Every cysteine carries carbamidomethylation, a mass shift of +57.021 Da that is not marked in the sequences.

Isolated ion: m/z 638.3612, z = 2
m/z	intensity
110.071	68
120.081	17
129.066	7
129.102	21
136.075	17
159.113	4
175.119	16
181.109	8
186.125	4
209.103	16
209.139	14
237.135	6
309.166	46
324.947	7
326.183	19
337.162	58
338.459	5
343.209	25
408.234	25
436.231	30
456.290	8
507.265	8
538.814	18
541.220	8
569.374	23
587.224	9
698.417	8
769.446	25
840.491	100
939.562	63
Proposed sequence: GAAHVAAELIPAR (0.99)
Chemical formula: C56H94N18O16; Theoretical neutral mass: 1274.7095 Da; Backbone bonds with an ion: 10 of 12; Neutral mass: 1274.708 Da; Stretches of unproven order: G1-A2, P11-A12
Ion assignments:
ion	m/z
y1+	175.119
y3+	343.209
y4+	456.290
y5+	569.374
y6+	698.417
y7+	769.446
y8+	840.491
y9+	939.562
y10++	538.814
b2+	129.066
b4+	337.162
b5+	436.231
b6+	507.265
y3-NH3+	326.183
a4+	309.166
a5+	408.234
int(AH-CO)	181.109
int(AH)	209.103
int(HV-CO)	209.139
int(HV)	237.135
H immonium	110.071

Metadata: Sample conditions: organism: Mycobacterium smegmatis; material: cell lysate immunoprecipitate; treatment: anti-FLAG pull-down; time: 12 h growth. Protease for the digest: trypsin. Fragmentation was carried out by HCD, with orbitrap as the instrument.